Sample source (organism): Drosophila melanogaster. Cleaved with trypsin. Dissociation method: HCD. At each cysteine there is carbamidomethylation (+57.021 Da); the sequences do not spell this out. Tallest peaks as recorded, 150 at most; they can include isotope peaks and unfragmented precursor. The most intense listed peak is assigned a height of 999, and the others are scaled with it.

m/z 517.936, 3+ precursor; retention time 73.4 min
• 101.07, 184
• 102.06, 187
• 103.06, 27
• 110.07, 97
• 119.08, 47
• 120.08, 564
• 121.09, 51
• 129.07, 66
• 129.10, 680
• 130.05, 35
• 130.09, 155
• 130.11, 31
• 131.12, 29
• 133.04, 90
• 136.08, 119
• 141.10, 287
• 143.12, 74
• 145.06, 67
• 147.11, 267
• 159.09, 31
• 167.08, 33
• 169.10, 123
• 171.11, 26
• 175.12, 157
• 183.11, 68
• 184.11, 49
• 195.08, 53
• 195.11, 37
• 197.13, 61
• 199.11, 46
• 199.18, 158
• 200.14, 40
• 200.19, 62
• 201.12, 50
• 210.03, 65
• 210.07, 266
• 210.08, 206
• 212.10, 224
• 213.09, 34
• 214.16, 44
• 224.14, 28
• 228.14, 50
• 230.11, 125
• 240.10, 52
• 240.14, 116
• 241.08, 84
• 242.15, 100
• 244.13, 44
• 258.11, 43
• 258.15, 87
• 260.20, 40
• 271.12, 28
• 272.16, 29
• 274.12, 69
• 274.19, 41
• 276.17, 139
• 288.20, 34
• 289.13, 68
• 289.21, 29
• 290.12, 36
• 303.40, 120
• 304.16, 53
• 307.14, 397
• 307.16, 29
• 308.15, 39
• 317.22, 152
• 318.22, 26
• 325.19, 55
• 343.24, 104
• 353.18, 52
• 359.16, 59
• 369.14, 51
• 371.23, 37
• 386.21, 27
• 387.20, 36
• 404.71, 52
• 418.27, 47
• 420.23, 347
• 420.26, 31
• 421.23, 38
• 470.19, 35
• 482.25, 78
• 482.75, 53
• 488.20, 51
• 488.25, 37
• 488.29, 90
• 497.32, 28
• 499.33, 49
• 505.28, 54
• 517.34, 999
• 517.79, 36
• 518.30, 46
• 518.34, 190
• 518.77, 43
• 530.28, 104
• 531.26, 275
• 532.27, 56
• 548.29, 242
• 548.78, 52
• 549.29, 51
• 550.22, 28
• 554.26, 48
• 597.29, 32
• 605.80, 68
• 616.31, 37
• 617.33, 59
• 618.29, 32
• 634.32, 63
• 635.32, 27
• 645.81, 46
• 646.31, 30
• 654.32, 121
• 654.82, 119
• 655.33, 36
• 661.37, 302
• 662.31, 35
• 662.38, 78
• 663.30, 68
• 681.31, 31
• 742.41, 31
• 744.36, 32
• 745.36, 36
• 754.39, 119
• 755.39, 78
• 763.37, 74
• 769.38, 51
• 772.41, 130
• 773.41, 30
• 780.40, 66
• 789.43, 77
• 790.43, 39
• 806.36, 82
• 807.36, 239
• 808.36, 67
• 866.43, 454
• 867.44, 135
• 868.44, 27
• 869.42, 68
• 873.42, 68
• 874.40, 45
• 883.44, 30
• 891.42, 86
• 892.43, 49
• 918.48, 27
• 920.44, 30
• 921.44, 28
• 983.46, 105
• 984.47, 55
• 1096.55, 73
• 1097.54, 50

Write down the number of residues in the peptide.
12 amino acid residues.

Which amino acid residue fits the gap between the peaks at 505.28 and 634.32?
It works out to 129.04, which fits glutamate (E) (residue mass 129.04).

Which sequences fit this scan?
FKTQEEQLQLCK
Est. probability: 99%

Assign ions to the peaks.
y_1 147.11 | y_2 307.14 | y_3 420.23 | y_4 548.29 | y_5 661.37 | y_6 789.43 | y_7 918.48 | b_2 276.17 | b_4 505.28 | b_5 634.32 | b_6 763.37 | b_7 891.42 | y_1-H2O 129.10 | y_1-NH3 130.09 | y_2-H2O 289.13 | y_2-NH3 290.12 | y_4-H2O 530.28 | y_4-NH3 531.26 | y_6-NH3 772.41 | b_4-NH3 488.25 | b_5-H2O 616.31 | b_6-H2O 745.36 | b_7-H2O 873.42 | b_7-NH3 874.40 | internal TQE 359.16 | internal TQEE 488.20 | imm. Q 101.07 | imm. E 102.06 | imm. F 120.08 | imm. C(cam) 133.04 | imm. F 13C 121.09 | y_1-H2O 13C 130.11 | y_2 13C 308.15 | y_3 13C 421.23 | y_4-NH3 13C 532.27 | y_4 13C 549.29 | b_5 13C 635.32 | y_5 13C 662.38 | y_6-NH3 13C 773.41 | y_6 13C 790.43 | b_7 13C 892.43
Likely co-fragmented peptide: SGVPNLNDHEAIER (3+, m/z 517.59): b_2 145.06 | y_1 175.12 | b_3 244.13 | y_2 304.16 | y_4 488.29 | y_5 617.33 | y_6 754.39 | y_7 869.42 | y_8 983.46 | y_9 1096.55